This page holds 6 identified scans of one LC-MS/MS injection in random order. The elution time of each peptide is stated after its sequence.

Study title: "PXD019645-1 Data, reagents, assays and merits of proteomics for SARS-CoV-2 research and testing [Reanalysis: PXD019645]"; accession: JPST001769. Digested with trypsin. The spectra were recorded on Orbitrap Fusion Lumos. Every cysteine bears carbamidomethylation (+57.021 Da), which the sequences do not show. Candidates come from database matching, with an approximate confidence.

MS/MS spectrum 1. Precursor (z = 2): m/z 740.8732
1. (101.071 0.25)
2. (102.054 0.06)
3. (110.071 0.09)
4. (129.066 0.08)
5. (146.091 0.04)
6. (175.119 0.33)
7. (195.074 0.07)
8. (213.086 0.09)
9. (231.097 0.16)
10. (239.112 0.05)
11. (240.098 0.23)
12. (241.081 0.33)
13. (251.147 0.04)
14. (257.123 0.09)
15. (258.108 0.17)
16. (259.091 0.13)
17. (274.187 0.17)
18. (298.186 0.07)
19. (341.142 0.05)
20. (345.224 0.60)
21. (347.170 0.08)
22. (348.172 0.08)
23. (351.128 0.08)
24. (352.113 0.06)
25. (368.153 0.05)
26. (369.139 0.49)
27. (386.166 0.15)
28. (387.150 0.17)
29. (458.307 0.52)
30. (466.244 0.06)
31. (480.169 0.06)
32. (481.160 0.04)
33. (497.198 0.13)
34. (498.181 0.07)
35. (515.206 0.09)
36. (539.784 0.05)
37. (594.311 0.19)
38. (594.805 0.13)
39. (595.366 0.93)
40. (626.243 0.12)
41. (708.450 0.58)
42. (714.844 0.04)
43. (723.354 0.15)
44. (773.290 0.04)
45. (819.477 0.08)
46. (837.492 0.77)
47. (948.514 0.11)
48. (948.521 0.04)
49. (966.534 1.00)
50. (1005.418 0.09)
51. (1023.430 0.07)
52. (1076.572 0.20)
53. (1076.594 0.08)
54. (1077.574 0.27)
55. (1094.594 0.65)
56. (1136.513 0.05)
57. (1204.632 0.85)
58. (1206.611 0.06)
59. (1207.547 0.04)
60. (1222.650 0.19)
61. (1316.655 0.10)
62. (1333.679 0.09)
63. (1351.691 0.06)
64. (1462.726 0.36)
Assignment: EEQQEELHLAVR (high)
Annotation: y1+ (175.119); y2+ (274.187); y3+ (345.224); y4+ (458.307); y5+ (595.366); y6+ (708.450); y7+ (837.492); y8+ (966.534); y9+ (1094.594); y10+ (1222.650); y11+ (1351.691); b2+ (259.091); b3+ (387.150); b4+ (515.206); b6+ (773.290); b8+ (1023.430); b9+ (1136.513); b10+ (1207.547); y7-H2O+ (819.477); y8-H2O+ (948.521); y9-NH3+ (1077.574); y10-H2O+ (1204.632); y11-H2O+ (1333.679); b2-H2O+ (241.081); b3-H2O+ (369.139); b4-H2O+ (497.198); b4-NH3+ (498.181); b5-H2O+ (626.243); b8-H2O+ (1005.418); a1+ (102.054); a2+ (231.097); int. EQ-H2O (240.098); int. LH (251.147); int. QQ (257.123); int. EQ (258.108); int. EQQ-H2O (368.153); int. EQQ (386.166); immonium Q (101.071); immonium H (110.071)
tR = 7.0 min

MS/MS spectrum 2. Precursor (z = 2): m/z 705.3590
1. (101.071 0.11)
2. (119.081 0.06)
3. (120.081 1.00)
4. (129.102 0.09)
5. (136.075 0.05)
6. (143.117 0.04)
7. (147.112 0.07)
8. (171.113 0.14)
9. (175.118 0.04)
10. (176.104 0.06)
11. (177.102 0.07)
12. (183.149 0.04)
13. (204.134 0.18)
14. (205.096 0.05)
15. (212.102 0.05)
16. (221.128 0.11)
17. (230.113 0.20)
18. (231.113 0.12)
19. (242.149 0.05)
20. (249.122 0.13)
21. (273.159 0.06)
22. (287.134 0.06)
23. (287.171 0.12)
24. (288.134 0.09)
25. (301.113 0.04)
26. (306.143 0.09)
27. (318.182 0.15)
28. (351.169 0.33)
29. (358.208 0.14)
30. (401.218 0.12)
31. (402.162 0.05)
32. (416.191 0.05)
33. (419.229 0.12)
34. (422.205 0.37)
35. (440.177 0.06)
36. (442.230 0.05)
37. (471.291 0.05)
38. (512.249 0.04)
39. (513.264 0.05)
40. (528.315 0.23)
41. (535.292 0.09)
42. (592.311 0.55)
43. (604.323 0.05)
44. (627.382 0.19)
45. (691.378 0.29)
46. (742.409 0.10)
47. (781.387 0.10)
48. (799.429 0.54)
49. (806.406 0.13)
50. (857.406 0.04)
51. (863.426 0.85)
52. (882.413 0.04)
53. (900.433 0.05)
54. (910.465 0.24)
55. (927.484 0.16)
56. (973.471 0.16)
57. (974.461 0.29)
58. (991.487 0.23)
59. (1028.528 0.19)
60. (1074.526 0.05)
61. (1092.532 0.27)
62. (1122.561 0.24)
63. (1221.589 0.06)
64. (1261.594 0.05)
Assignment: LGFTQGDVGLAM[Oxidation]GK (high)
Annotation: y1+ (147.112); y2+ (204.134); y3+ (351.169); y4+ (422.205); y5+ (535.292); y6+ (592.311); y7+ (691.378); y8+ (806.406); y9+ (863.426); y10+ (991.487); y11+ (1092.532); b2+ (171.113); b3+ (318.182); b4+ (419.229); y1-H2O+ (129.102); y3-CH4SO+ (287.171); y4-CH4SO+ (358.208); y5-CH4SO+ (471.291); y6-CH4SO+ (528.315); y7-CH4SO+ (627.382); y8-CH4SO+ (742.409); y9-CH4SO+ (799.429); y10-CH4SO+ (927.484); y10-H2O+ (973.471); y10-NH3+ (974.461); y11-CH4SO+ (1028.528); y11-H2O+ (1074.526); y12-H2O+ (1221.589); b4-H2O+ (401.218); b9-H2O+ (857.406); a2+ (143.117); int. GF-CO (177.102); int. GF (205.096); int. TQ-H2O (212.102); int. FT-CO (221.128); int. TQ (230.113); int. FT-H2O (231.113); int. GLA (242.149); int. FT (249.122); int. TQG (287.134); int. GFT-H2O (288.134); int. QGD (301.113); int. GFT (306.143); int. TQGD (402.162); immonium Q (101.071); immonium F (120.081)
tR = 10.0 min

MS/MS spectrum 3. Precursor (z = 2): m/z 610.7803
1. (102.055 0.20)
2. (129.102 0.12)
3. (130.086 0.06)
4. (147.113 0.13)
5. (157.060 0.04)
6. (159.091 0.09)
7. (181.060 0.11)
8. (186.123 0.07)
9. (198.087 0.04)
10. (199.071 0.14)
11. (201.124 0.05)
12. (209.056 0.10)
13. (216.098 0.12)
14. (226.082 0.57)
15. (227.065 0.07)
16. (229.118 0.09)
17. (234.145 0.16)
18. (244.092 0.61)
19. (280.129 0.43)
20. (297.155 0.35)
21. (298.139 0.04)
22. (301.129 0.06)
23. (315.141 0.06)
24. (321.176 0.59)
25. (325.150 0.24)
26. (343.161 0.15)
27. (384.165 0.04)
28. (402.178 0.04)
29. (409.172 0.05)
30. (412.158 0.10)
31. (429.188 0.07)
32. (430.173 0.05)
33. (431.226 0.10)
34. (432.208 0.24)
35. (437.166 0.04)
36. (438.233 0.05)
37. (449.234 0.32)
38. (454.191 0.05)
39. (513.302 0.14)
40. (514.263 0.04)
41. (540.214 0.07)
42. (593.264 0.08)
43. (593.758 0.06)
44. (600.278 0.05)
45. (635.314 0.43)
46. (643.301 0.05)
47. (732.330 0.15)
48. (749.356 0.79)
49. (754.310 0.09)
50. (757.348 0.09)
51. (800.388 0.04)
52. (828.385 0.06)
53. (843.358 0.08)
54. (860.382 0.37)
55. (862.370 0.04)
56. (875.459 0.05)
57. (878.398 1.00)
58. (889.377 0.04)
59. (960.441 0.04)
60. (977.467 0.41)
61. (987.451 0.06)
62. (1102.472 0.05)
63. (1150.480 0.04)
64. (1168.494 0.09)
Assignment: ENVENWQSSK (high)
Annotation: y1+ (147.113); y2+ (234.145); y3+ (321.176); y4+ (449.234); y5+ (635.314); y6+ (749.356); y7+ (878.398); y8+ (977.467); b2+ (244.092); b3+ (343.161); y1-H2O+ (129.102); y1-NH3+ (130.086); y4-H2O+ (431.226); y4-NH3+ (432.208); y6-NH3+ (732.330); y7-H2O+ (860.382); y8-NH3+ (960.441); b2-H2O+ (226.082); b2-NH3+ (227.065); b3-H2O+ (325.150); b4-H2O+ (454.191); b6-H2O+ (754.310); a1+ (102.055); a2+ (216.098); int. VE-CO (201.124); int. VE (229.118); int. NW (301.129); int. WQS-H2O (384.165); int. WQS (402.178); int. ENW-H2O (412.158); int. NWQ (429.188); int. ENW (430.173); immonium W (159.091)
tR = 5.1 min

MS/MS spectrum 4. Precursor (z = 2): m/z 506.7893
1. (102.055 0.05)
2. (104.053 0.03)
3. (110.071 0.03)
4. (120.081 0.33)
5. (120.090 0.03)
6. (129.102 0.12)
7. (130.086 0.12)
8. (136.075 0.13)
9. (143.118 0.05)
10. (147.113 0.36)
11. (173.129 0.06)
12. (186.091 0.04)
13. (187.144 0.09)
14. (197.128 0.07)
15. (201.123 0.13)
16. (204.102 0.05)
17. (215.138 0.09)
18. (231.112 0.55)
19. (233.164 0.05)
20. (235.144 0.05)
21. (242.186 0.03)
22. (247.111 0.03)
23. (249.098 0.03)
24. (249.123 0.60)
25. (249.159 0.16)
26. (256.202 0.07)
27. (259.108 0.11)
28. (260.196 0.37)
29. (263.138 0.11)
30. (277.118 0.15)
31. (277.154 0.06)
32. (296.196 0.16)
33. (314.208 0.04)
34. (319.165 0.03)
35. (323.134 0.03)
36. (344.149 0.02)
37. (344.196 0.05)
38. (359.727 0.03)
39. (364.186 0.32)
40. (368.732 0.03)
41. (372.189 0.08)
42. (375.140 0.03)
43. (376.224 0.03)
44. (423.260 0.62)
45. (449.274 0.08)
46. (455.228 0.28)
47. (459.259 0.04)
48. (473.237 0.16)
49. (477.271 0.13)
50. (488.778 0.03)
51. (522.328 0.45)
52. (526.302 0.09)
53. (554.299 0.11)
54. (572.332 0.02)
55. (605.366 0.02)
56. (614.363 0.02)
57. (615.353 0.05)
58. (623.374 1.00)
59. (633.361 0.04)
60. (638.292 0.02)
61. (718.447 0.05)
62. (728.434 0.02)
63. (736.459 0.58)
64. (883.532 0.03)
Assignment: EFLTVYIK (high)
Annotation: y1+ (147.113); y2+ (260.196); y3+ (423.260); y4+ (522.328); y5+ (623.374); y6+ (736.459); y6++ (368.732); y7+ (883.532); b2+ (277.118); y1-H2O+ (129.102); y1-NH3+ (130.086); y2-H2O+ (242.186); y5-H2O+ (605.366); y6-H2O+ (718.447); y6-H2O++ (359.727); b2-H2O+ (259.108); b3-H2O+ (372.189); b4-H2O+ (473.237); a1+ (102.055); a2+ (249.123); int. TV-CO (173.129); int. LT-CO (187.144); int. LT-H2O (197.128); int. TV (201.123); int. LT (215.138); int. VY-CO (235.144); int. YI-CO (249.159); int. VY (263.138); int. YI (277.154); int. LTV-H2O (296.196); int. LTV (314.208); int. TVY (364.186); int. VYI (376.224); int. LTVY (477.271); immonium F (120.081); immonium Y (136.075)
tR = 12.0 min

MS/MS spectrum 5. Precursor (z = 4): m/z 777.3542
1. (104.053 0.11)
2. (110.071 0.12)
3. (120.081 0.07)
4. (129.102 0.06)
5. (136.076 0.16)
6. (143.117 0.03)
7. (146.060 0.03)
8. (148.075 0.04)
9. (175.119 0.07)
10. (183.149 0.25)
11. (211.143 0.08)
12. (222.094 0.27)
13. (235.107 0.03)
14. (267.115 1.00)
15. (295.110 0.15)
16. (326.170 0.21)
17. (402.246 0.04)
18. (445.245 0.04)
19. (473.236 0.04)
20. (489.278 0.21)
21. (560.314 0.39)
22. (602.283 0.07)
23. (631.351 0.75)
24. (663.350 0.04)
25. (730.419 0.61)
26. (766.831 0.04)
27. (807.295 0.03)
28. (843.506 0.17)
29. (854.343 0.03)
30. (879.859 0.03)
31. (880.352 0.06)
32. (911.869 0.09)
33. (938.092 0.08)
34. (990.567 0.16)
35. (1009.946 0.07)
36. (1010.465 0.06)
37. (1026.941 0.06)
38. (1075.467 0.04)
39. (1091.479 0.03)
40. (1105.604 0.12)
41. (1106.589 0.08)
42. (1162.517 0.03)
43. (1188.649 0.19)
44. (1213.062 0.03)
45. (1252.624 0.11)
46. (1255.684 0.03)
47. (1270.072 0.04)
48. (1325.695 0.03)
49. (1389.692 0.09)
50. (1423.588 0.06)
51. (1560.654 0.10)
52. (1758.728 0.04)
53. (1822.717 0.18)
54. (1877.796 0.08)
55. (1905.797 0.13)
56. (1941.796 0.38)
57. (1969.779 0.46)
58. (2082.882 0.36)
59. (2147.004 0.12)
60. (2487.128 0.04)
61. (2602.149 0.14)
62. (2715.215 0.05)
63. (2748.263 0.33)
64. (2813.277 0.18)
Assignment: MYPIDFEKDDDSNFHM[Oxidation]DFIVAASNLR (high)
Annotation: y1+ (175.119); y3+ (402.246); y4+ (489.278); y5+ (560.314); y6+ (631.351); y7+ (730.419); y8+ (843.506); y9+ (990.567); y10+ (1105.604); y11+ (1252.624); y12+ (1389.692); y18+ (2082.882); y21+ (2487.128); y22+ (2602.149); y23+ (2715.215); y24+++ (938.092); b2+ (295.110); y12-CH4SO+ (1325.695); y19-CH4SO+ (2147.004); a2+ (267.115); int. PI-CO (183.149); int. PI (211.143); int. PID (326.170); int. PIDF (473.236); int. PIDFE (602.283); immonium M (104.053); immonium H (110.071); immonium F (120.081); immonium Y (136.076)
tR = 13.8 min

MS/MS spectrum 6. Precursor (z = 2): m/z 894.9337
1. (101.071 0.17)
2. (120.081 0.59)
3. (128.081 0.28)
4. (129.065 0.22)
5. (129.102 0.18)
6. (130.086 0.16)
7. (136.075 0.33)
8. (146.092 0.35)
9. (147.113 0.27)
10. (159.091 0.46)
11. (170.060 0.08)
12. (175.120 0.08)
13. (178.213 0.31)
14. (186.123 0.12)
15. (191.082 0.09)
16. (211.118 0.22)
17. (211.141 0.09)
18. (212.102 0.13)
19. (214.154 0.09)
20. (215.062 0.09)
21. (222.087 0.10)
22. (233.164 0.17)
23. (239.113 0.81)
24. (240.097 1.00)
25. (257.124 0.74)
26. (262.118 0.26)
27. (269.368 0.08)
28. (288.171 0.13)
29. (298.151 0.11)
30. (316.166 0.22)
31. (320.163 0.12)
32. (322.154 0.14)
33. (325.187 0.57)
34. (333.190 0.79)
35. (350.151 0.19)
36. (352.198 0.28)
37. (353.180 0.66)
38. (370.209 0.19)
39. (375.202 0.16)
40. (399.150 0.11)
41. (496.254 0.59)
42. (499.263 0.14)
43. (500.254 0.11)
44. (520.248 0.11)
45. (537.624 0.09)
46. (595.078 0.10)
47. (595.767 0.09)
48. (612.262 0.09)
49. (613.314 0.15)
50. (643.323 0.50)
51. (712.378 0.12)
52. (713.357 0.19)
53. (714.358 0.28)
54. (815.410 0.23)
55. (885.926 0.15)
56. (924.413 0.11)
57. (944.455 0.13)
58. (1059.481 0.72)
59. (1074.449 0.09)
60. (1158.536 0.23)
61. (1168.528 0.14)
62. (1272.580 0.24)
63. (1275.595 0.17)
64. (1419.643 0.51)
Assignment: QQIFNVDETAFYWK (high)
Annotation: y1+ (147.113); y2+ (333.190); y3+ (496.254); y4+ (643.323); y5+ (714.358); y6+ (815.410); y7+ (944.455); y8+ (1059.481); y9+ (1158.536); y10+ (1272.580); y11+ (1419.643); b2+ (257.124); b3+ (370.209); y1-H2O+ (129.102); y1-NH3+ (130.086); y2-NH3+ (316.166); b2-H2O+ (239.113); b2-NH3+ (240.097); b3-H2O+ (352.198); b3-NH3+ (353.180); b4-H2O+ (499.263); b4-NH3+ (500.254); b5-H2O+ (613.314); b6-H2O+ (712.378); b6-NH3+ (713.357); b11-H2O+ (1275.595); a1+ (101.071); prec-H2O++ (885.926); int. FN (262.118); int. YW-CO (322.154); int. YW (350.151); int. IFN (375.202); immonium F (120.081); immonium Y (136.075); immonium W (159.091)
tR = 14.4 min